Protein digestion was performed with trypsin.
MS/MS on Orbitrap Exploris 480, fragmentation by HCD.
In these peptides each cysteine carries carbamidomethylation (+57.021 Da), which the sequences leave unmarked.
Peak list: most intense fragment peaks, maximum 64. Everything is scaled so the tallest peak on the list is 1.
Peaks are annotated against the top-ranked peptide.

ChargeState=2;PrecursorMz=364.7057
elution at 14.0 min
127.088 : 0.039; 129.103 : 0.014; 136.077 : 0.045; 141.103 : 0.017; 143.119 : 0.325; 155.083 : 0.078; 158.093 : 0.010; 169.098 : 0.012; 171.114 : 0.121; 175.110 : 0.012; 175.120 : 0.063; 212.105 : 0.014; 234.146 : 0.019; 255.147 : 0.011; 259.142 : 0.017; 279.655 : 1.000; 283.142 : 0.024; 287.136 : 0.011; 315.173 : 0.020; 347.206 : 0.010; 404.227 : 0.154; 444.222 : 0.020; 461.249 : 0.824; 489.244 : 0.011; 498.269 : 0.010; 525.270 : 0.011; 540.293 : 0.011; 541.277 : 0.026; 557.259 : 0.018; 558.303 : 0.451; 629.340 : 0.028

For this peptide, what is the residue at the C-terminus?
It is arginine (R).

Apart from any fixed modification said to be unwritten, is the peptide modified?
None to report.

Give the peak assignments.
y1 +R = 175.12, y3 +AT = 347.21, y4 +G = 404.23, y5 +G = 461.25, y6 +P = 558.30, y6 2+ = 279.66, y7 +A = 629.34, y7 2+ = 315.17, b2 +VA = 171.11, y1-NH3 = 158.09, y2-NH3 = 259.14, y5-NH3 = 444.22, y6-H2O = 540.29, y6-NH3 = 541.28, a2 = 143.12, int PG-CO = 127.09, int AP-CO = 141.10, int PG = 155.08, int AP = 169.10, int PGG = 212.11, int APGG = 283.14, int GGAT = 287.14

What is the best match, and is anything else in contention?
VAPGGATR
Confidence: 0.99
Other contenders: nothing close

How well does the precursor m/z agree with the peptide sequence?
Theoretical m/z 364.7061; mass error -1.2 ppm.

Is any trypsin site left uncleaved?
None.